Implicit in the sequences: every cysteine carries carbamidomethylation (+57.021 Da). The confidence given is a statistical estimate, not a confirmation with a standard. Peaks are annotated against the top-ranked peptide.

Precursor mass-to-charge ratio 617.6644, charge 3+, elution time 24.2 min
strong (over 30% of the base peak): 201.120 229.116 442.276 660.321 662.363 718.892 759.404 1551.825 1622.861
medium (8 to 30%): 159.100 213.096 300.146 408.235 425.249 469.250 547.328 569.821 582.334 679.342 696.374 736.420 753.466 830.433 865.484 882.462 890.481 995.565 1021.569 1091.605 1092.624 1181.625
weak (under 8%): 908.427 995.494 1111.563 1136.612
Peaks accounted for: 201.120 is a2, 229.116 is b2, 425.249 is y4-NH3, 442.276 is y4, 662.363 is y11 2+, 696.374 is y6-NH3, 718.892 is y12 2+, 830.433 is b15-NH3 2+, 1551.825 is y13, 1622.861 is y14
Best candidate: DLADIWPVIDRDPAVR
Match confidence: 90%
Formula: C83H131N23O25
Error: +1.5 ppm
Bonds covered: 5 of 15
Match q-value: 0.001
Neutral mass: 1849.971 Da

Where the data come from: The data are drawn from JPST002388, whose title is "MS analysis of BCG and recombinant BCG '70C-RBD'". Sample details: organism: Mycobacterium bovis BCG; medium: Sauton medium; extract: SDS-PAGE gel band, in-gel trypsin digest. The proteins underwent trypsin digestion. Instrument: TripleTOF 5600.